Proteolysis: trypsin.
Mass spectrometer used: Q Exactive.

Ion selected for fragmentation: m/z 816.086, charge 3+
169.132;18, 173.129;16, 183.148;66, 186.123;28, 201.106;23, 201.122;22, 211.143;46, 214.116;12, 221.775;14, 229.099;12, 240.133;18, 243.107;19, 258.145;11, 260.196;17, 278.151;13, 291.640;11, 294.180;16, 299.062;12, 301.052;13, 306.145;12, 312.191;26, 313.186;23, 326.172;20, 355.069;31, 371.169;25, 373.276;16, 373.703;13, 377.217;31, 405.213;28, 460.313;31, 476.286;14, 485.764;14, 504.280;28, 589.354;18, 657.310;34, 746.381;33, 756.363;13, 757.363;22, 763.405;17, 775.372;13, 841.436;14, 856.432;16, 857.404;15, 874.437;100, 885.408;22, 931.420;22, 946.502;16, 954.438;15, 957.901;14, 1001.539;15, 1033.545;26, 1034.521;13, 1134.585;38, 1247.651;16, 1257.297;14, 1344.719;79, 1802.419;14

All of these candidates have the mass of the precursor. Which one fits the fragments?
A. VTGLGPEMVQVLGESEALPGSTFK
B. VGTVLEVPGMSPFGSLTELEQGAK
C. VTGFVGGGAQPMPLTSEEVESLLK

Option C, VTGFVGGGAQPMPLTSEEVESLLK.

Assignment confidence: 99%
Fragment annotation:
- a(2), 173.129
- int(PL-CO), 183.148
- int(PM-CO), 201.106
- b(2), 201.122
- int(PL), 211.143
- int(VGG), 214.116
- int(PM), 229.099
- b(3)-H2O, 240.133
- int(GGGA), 243.107
- b(3), 258.145
- y(2), 260.196
- int(PLT-H2O), 294.180
- int(TGF), 306.145
- int(PLT), 312.191
- y(3), 373.276
- a(4), 377.217
- b(4), 405.213
- y(4), 460.313
- a(5), 476.286
- b(5), 504.280
- y(5), 589.354
- int(PLTSEE), 657.310
- b(9), 746.381
- b(10)-H2O, 856.432
- b(10)-NH3, 857.404
- b(10), 874.437
- y(8), 946.502
- y(9), 1033.545
- y(10), 1134.585
- y(12), 1344.719